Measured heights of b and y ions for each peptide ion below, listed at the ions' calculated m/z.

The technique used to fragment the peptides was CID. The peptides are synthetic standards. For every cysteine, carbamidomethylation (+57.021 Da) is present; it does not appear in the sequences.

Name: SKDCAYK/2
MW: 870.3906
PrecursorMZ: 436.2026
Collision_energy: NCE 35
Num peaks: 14
147.113 12 y1
216.134 18 b2
246.100 3 b4(2+)
271.126 2 y4(2+)
310.176 10 y2
331.161 14 b3
363.150 6 b6(2+)
381.213 24 y3
491.192 4 b4
541.244 24 y4
562.229 17 b5
656.271 100 y5
725.292 19 b6
784.366 2 y6

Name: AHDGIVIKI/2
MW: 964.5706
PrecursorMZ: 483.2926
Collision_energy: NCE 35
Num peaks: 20
209.103 36 b2
260.197 25 y2
293.220 1 y5(2+)
297.156 1 b6(2+)
321.731 1 y6(2+)
324.130 12 b3
373.281 12 y3
379.245 1 y7(2+)
381.152 2 b4
417.745 17 b8(2+)
447.774 30 y8(2+)
472.349 10 y4
494.236 11 b5
585.433 2 y5
593.304 31 b6
642.455 16 y6
706.388 100 b7
757.482 55 y7
834.483 10 b8
894.541 1 y8

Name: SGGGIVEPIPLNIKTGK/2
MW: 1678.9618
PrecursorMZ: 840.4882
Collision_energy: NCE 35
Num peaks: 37
259.104 1 b4
305.182 2 y3
372.188 8 b5
433.277 5 y4
435.774 1 y8(2+)
471.256 7 b6
492.316 1 y9(2+)
540.842 4 y10(2+)
546.361 2 y5
600.299 11 b7
605.364 1 y11(2+)
654.898 7 y12(2+)
660.404 4 y6
697.352 2 b8
711.440 2 y13(2+)
738.925 1 b15(2+)
739.951 2 y14(2+)
767.435 1 b16(2+)
768.461 3 y15(2+)
773.488 1 y7
796.972 1 y16(2+)
810.436 17 b9
870.541 41 y8
907.488 1 b10
983.625 2 y9
1020.572 2 b11
1080.678 100 y10
1134.615 2 b12
1209.720 38 y11
1247.699 5 b13
1308.789 22 y12
1375.794 2 b14
1421.873 1 y13
1476.842 2 b15
1478.894 1 y14
1533.864 1 b16
1535.916 1 y15

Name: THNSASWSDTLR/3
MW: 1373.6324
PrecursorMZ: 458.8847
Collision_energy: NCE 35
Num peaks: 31
175.119 7 y1
195.129 1 y3(2+)
220.598 1 b4(2+)
239.114 5 b2
252.642 2 y4(2+)
256.117 9 b5(2+)
288.203 12 y2
296.158 32 y5(2+)
299.633 12 b6(2+)
353.157 5 b3
389.198 76 y6(2+)
389.251 76 y3
392.672 74 b7(2+)
432.714 30 y7(2+)
436.188 68 b8(2+)
440.189 26 b4
468.233 1 y8(2+)
493.702 20 b9(2+)
504.278 72 y4
511.226 26 b5
544.226 13 b10(2+)
591.310 100 y5
598.258 35 b6
600.768 7 b11(2+)
637.300 3 y11(2+)
777.389 9 y6
784.337 19 b7
864.421 6 y7
871.369 1 b8
986.396 1 b9
1087.444 1 b10

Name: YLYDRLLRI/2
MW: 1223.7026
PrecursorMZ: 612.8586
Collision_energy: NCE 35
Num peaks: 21
277.155 11 b2
288.203 4 y2
335.740 100 y5(2+)
356.177 1 b5(2+)
393.253 3 y6(2+)
401.287 7 y3
440.218 2 b3
469.261 1 b7(2+)
474.785 4 y7(2+)
514.371 8 y4
531.327 8 y8(2+)
547.311 55 b8(2+)
555.245 7 b4
670.472 5 y5
711.346 8 b5
785.499 1 y6
824.430 4 b6
937.514 20 b7
948.562 1 y7
1061.647 1 y8
1093.615 2 b8

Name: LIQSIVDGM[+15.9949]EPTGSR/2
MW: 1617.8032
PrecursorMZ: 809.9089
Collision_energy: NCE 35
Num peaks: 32
227.175 1 b2
262.151 1 y2
319.172 3 y3
355.234 5 b3
397.179 1 y7(2+)
420.220 1 y4
442.266 5 b4
483.203 1 y9(2+)
517.273 32 y5
532.737 1 y10(2+)
555.350 14 b5
589.280 1 y11(2+)
632.796 1 y12(2+)
646.315 16 y6
654.419 12 b6
696.825 24 y13(2+)
753.367 2 y14(2+)
769.445 15 b7
793.351 6 y7
826.467 1 b8
850.372 34 y8
965.399 45 y9
973.502 9 b9
1064.468 100 y10
1102.545 24 b10
1177.552 6 y11
1199.598 1 b11
1264.584 15 y12
1300.645 4 b12
1357.667 2 b13
1392.642 2 y13
1444.699 4 b14

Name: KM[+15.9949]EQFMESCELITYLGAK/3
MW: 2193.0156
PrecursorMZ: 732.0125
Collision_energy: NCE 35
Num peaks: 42
218.150 2 y2
267.123 1 b4(2+)
275.171 14 y3
276.138 7 b2
276.163 7 y5(2+)
340.657 2 b5(2+)
383.229 3 y7(2+)
388.255 19 y4
405.180 3 b3
406.177 4 b6(2+)
439.771 6 y8(2+)
470.699 5 b7(2+)
504.292 2 y9(2+)
514.215 10 b8(2+)
533.239 7 b4
551.319 53 y5
584.308 11 y10(2+)
594.230 9 b9(2+)
627.824 5 y11(2+)
652.366 100 y6
658.751 29 b10(2+)
680.307 9 b5
692.345 8 y12(2+)
715.293 100 b11(2+)
757.865 10 y13(2+)
765.451 58 y7
771.836 61 b12(2+)
811.348 10 b6
822.359 53 b13(2+)
831.399 6 y14(2+)
878.535 25 y8
895.429 12 y15(2+)
940.390 11 b7
959.950 5 y16(2+)
988.944 6 b16(2+)
1007.577 13 y9
1024.462 22 b17(2+)
1027.422 4 b8
1167.608 6 y10
1187.453 5 b9
1254.640 3 y11
1429.580 1 b11

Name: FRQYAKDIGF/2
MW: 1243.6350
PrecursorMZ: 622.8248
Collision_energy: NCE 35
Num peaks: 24
223.108 7 y2
304.177 8 b2
333.672 1 b5(2+)
336.192 6 y3
397.719 12 b6(2+)
407.211 1 y7(2+)
432.235 6 b3
451.219 3 y4
455.233 81 b7(2+)
471.240 1 y8(2+)
511.775 100 b8(2+)
540.285 26 b9(2+)
549.291 32 y9(2+)
579.314 12 y5
595.299 20 b4
650.351 6 y6
666.336 52 b5
794.431 50 b6
813.414 3 y7
909.458 38 b7
941.473 2 y8
1022.542 5 b8
1079.563 1 b9
1097.574 1 y9

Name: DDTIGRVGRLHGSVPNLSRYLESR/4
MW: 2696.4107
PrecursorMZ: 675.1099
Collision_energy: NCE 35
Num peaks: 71
231.061 1 b2
262.151 22 y2
275.152 1 y6(3+)
304.163 1 y7(3+)
324.174 1 b9(3+)
332.109 1 b3
334.174 1 y5(2+)
341.858 1 y8(3+)
379.872 1 y9(3+)
391.194 1 y3
407.555 1 b11(3+)
412.223 1 y10(3+)
412.225 1 y6(2+)
426.562 1 b12(3+)
445.193 1 b4
445.246 1 y11(3+)
455.573 1 b13(3+)
455.741 1 y7(2+)
474.256 1 y12(3+)
485.757 5 b9(2+)
488.595 1 b14(3+)
493.263 1 y13(3+)
502.214 1 b5
504.278 3 y4
512.283 1 y8(2+)
538.950 4 y14(3+)
542.299 2 b10(2+)
569.304 2 y9(2+)
576.644 1 y15(3+)
610.828 3 b11(2+)
617.831 100 y10(2+)
625.666 2 b18(3+)
628.678 2 y16(3+)
639.339 4 b12(2+)
647.685 6 y17(3+)
658.315 6 b6
667.341 8 y5
667.365 8 y11(2+)
680.708 2 y18(3+)
682.855 1 b13(2+)
710.881 4 y12(2+)
732.389 12 b14(2+)
732.742 12 y19(3+)
739.392 13 y13(2+)
757.384 2 b7
769.749 9 b21(3+)
780.916 5 b15(2+)
789.444 3 y21(3+)
807.921 11 y14(2+)
814.405 4 b8
823.126 2 y22(3+)
837.937 8 b16(2+)
841.774 5 b23(3+)
861.469 1 y23(3+)
864.463 8 y15(2+)
894.479 4 b17(2+)
910.474 1 y7
942.514 1 y16(2+)
970.506 1 b9
1023.558 1 y8
1083.591 1 b10
1097.577 1 b20(2+)
1098.609 1 y19(2+)
1137.601 1 y9
1154.120 1 b21(2+)
1218.641 1 b22(2+)
1220.649 1 b11
1234.186 1 y22(2+)
1234.654 1 y10
1364.703 1 b13
1477.776 1 y13

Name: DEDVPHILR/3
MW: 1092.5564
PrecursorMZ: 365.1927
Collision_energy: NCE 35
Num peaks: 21
144.605 1 y2(2+)
175.119 1 y1
201.147 1 y3(2+)
245.077 27 b2
269.677 8 y4(2+)
288.203 2 y2
318.203 62 y5(2+)
347.146 6 b6(2+)
360.104 1 b3
367.737 2 y6(2+)
401.287 3 y3
403.688 1 b7(2+)
425.251 100 y7(2+)
459.172 1 b4
460.230 1 b8(2+)
489.772 3 y8(2+)
538.346 2 y4
556.225 1 b5
635.399 6 y5
693.284 1 b6
734.467 1 y6

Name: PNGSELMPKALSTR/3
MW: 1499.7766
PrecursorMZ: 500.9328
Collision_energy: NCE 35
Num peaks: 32
175.119 2 y1
182.103 1 y3(2+)
212.103 9 b2
238.645 1 y4(2+)
269.124 3 b3
274.164 1 y5(2+)
276.167 1 y2
338.211 4 y6(2+)
356.156 3 b4
363.199 7 y3
386.737 38 y7(2+)
452.258 8 y8(2+)
476.283 11 y4
477.739 5 b9(2+)
485.199 12 b5
508.800 16 y9(2+)
513.258 1 b10(2+)
547.320 18 y5
573.321 12 y10(2+)
598.283 10 b6
613.316 3 b12(2+)
645.348 100 y12(2+)
663.840 1 b13(2+)
675.415 5 y6
702.369 95 y13(2+)
729.324 7 b7
772.468 54 y7
826.376 1 b8
903.508 5 y8
954.471 1 b9
1016.592 1 y9
1145.635 1 y10

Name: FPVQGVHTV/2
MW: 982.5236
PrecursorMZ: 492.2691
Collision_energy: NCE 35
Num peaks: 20
219.134 16 y2
228.134 3 y4(2+)
245.128 21 b2
320.674 1 y6(2+)
344.197 13 b3
356.193 14 y3
370.208 9 y7(2+)
383.206 31 b7(2+)
418.735 96 y8(2+)
433.730 100 b8(2+)
455.261 6 y4
472.255 12 b4
512.283 24 y5
529.277 2 b5
628.345 11 b6
640.341 22 y6
739.410 38 y7
765.404 31 b7
836.462 8 y8
866.452 1 b8